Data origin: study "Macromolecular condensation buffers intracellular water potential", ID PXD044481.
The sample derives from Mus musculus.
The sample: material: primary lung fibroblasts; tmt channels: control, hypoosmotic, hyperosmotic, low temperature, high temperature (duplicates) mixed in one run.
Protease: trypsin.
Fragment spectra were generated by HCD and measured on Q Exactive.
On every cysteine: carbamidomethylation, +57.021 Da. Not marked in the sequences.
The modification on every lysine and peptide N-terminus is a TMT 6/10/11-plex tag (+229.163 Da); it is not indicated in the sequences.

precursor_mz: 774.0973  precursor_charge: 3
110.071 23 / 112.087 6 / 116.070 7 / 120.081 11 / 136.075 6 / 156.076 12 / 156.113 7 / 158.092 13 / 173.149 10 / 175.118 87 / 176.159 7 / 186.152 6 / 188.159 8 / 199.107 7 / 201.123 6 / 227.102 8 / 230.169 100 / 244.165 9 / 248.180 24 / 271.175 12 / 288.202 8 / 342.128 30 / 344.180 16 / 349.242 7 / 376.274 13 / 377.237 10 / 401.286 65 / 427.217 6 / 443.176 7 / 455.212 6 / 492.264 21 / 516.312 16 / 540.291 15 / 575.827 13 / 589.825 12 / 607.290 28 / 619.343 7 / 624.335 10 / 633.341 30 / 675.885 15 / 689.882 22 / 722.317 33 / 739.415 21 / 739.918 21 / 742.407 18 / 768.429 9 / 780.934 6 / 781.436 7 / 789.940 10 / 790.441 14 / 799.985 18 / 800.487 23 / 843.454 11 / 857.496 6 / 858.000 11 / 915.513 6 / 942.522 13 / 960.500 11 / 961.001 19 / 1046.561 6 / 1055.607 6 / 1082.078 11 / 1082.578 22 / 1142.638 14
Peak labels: y1+ (175.118), y2+ (288.202), y3+ (401.286), y4+ (516.312), y6+ (742.407), y7+ (843.454), y8+ (942.522), y9+ (1055.607), y10+ (1142.638), y12++ (799.985), y13++ (857.496), b1+ (377.237), b2+ (492.264), b3+ (607.290), b4+ (722.317), b5++ (540.291), b6++ (589.825), b7++ (633.341), b8++ (689.882), b9++ (739.415), b10++ (789.940), b13++ (960.500), y1-NH3+ (158.092), y2-NH3+ (271.175), b7-H2O++ (624.335), b10-H2O++ (780.934), a1+ (349.242), int. TP (199.107), int. SI (201.123), int. PE (227.102), int. PED (342.128), int. VTPE (427.217), int. TPED (443.176), int. PEDI (455.212), immonium R-NH3 (112.087), immonium F (120.081), whole tag (230.169), b9++ isotope (739.918), b10-H2O++ isotope (781.436), b10++ isotope (790.441), y12++ isotope (800.487), y13++ isotope (858.000), b13++ isotope (961.001)
Top candidate: FDDDKVSIVTPEDILR [99%]
Elemental formula: C98[13C]8H172N22[15N]2O33
Calculated mass: 2319.2728 Da
Intensity explained: 77%
Bond coverage: 14 of 15
Protein match: Ubiquitin carboxyl-terminal hydrolase 14 (Usp14, Q9JMA1)
Protein positions: 449-464
Measured neutral mass: 2319.270 Da
Residues whose order the peaks leave open: P11-E12